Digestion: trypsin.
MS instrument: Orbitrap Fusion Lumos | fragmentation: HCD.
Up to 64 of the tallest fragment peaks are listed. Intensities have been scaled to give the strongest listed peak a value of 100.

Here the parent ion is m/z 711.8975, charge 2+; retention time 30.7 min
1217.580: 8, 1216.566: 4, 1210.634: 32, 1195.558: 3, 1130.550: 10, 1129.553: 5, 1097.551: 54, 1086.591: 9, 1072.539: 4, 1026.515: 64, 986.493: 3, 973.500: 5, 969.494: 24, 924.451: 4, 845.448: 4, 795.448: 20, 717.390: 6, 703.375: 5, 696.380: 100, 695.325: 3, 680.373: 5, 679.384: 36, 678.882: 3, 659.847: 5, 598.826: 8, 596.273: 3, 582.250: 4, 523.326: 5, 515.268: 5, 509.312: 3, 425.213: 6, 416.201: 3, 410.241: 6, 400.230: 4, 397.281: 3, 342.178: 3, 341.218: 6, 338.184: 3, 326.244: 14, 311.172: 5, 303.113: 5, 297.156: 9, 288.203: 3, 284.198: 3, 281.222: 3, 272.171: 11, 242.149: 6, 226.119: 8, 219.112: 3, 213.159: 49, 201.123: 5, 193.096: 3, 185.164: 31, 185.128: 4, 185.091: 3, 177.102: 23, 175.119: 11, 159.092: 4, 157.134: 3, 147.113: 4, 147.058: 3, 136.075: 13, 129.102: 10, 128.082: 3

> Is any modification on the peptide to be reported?
The answer is yes: propionamide on C6.

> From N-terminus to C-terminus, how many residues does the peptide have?
Residues: 13.

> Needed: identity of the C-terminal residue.
R, arginine.

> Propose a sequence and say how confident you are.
{"IVLAGC[Propionamide]VPQAQPR": 0.90}

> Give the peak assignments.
{"int. LA-CO": 157.13, "y1": 175.12, "int. LA": 185.13, "a2": 185.16, "b2": 213.16, "int. PQ": 226.12, "int. LAG": 242.15, "y2": 272.17, "int. VLA": 284.20, "int. PQA": 297.16, "int. AGC[Propionamide]": 303.11, "b3": 326.24, "int. VLAG": 341.22, "b4": 397.28, "y3": 400.23, "int. PQAQ": 425.21, "y6": 696.38, "y7": 795.45, "y8": 969.49, "y9": 1026.52, "y10": 1097.55, "y11": 1210.63}

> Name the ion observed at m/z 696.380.
m/z 696.380 is due to y6, that is, the last 6 residues (PQAQPR), charge 1+.

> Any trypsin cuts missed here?
No.